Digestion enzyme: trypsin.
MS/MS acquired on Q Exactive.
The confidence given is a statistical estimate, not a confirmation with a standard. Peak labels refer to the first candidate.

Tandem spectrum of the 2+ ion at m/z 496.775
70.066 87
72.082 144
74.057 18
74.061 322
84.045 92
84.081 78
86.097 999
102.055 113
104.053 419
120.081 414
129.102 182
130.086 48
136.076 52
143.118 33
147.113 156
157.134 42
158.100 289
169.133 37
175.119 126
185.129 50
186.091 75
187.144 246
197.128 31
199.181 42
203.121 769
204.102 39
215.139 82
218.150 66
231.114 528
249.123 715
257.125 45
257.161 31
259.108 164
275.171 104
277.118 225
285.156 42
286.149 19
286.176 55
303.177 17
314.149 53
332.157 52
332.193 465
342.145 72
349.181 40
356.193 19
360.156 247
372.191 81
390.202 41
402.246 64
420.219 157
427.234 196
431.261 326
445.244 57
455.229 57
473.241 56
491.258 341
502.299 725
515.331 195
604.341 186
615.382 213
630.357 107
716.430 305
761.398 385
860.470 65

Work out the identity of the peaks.
72.082 → Imm-V
74.061 → Imm-T
84.045 → Imm-E-H2O
84.081 → Imm-K-NH3
86.097 → Imm-L/I
102.055 → a1
120.081 → Imm-F
129.102 → y1-H2O
130.086 → y1-NH3
147.113 → y1
157.134 → internal LA-CO
185.129 → internal LA
187.144 → internal TL-CO
197.128 → internal TL-H2O
215.139 → internal TL
218.150 → y2
249.123 → a2
257.161 → y3-H2O
259.108 → b2-H2O
275.171 → y3
277.118 → b2
285.156 → internal AVGG
286.176 → internal TLA
332.193 → y4
360.156 → b3-H2O
431.261 → y5
473.241 → b4-H2O
502.299 → y6
615.382 → y7
716.430 → y8

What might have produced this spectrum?
EFTLAVGGAK
Estimated confidence: very high

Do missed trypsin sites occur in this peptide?
No missed cleavages.

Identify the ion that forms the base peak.
What appears at m/z 86.097 is Imm-L/I, namely the immonium ion of leucine or isoleucine.

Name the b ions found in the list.
b2.

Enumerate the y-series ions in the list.
y1, y2, y3, y4, y5, y6, y7 and y8.